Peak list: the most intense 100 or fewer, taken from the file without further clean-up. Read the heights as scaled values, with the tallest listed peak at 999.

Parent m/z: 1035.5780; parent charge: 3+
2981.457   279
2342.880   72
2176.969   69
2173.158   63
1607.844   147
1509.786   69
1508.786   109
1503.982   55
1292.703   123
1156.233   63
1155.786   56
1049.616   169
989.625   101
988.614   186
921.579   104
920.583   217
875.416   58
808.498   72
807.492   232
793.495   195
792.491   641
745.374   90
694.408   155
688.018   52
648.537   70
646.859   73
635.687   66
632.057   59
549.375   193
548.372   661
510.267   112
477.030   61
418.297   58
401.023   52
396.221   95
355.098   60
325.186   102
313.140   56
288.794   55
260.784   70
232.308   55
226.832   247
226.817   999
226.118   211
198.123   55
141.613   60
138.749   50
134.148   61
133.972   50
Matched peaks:
548.372: y2
792.491: y4
988.614: y6
418.297: b1
694.408: b3
807.492: b4
920.583: b5
1049.616: b6
1292.703: b8
1508.786: b10
1607.844: b11
198.123: PQ-CO internal
226.118: PQ internal
325.186: VPQ internal
396.221: PQVA internal
510.267: PQVAN internal
134.148: tag reporter
549.375: y2 iso1
793.495: y4 iso1
808.498: b4 iso1
921.579: b5 iso1
989.625: y6 iso1
1509.786: b10 iso1
Proposed peptide: [+304.2071]-IFEIIENESEVPQVANPVPFPK[+304.2071]
Reliability: very high
Molecular formula: C132[13C]14H228N28[15N]4O41 | Mass error: +1.0 ppm | Cleavages seen: 11 of 21 | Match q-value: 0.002 | Source protein: ABC transporter, nucleotide binding/ATPase protein (ygaD, Q6MRD0) | Precursor neutral mass: 3103.712 Da

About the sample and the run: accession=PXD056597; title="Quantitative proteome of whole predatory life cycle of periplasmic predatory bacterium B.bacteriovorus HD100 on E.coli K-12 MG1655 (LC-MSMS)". Sampled organism(s): Bdellovibrio bacteriovorus HD100. Sample details: strain: HD100 and K-12 MG1655; material: cell pellet; genotype: wild type; medium: Ca/HEPES buffer. The proteins had been digested by trypsin. Source instrument: Orbitrap Fusion Lumos.